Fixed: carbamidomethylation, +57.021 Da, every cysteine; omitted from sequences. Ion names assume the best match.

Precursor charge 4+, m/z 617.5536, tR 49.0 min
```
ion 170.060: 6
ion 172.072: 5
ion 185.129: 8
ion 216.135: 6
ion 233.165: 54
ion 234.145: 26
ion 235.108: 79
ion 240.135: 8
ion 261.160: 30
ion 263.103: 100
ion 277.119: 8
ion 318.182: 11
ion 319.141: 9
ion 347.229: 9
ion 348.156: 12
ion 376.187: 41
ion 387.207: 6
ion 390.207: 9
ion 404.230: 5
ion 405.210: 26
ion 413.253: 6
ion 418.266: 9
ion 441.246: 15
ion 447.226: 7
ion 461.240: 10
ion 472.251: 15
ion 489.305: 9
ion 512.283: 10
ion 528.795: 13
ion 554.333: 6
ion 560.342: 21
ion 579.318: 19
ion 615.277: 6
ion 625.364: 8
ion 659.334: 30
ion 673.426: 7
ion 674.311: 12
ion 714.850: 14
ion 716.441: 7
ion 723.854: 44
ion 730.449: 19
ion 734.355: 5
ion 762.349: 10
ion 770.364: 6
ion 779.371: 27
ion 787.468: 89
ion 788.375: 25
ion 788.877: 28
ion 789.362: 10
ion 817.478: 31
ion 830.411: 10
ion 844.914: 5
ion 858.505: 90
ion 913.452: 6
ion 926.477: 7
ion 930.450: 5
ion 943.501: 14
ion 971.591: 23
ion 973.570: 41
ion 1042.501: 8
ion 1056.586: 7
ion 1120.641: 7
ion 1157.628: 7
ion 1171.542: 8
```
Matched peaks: y2 +SK (234.145); y4 +GN (405.210); y7 +GPD (674.311); y8 +R (830.411); y9 +L (943.501); y9 2+ (472.251); y10 +I (1056.586); y10 2+ (528.795); y11 +T (1157.628); y11 2+ (579.318); y12 2+ +C (659.334); y13 2+ +E (723.854); y14 2+ +E (788.375); y15 2+ +I (844.914); y17 2+ +GN (930.450); b2 +LF (261.160); b3 +E (390.207); b4 +A (461.240); b7 +FGN (779.371); y2-H2O (216.135); y9-NH3 (926.477); y13-H2O 2+ (714.850); b7-NH3 (762.349); a2 (233.165); int(FGN) (319.141); int(FEA) (348.156); y14 2+ 13C (788.877)
Top candidate: LFEAFGNIEECTILRGPDGNSK, probability 99%
Molecular formula: C107H167N29O36S
Calculated monoisotopic mass: 2466.1849 Da
Intensity explained: 39%
Bonds covered: 15 of 21
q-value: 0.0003
Organism: Homo sapiens
Neutral mass: 2466.185 Da
Residues the ladder does not order: L1-F2, G6-N7, G16-D18, G19-N20, S21-K22
Apparently also in the isolation window: DFLAGGIAAAISK, 2+, precursor 617.35. Ions: b2 (263.103); y3 (347.229); b3 (376.187); y4 (418.266); b4 (447.226); y5 (489.305); y6 (560.342); y7 (673.426); y8 (730.449); y9 (787.468); y10 (858.505); y11 (971.591)

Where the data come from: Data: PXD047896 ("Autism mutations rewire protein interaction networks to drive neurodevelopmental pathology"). Species sampled: Homo sapiens. Conditions of this sample: method: Orbitrap Fusion Lumos, label-free. The protease here was trypsin. Spectra were acquired by HCD fragmentation.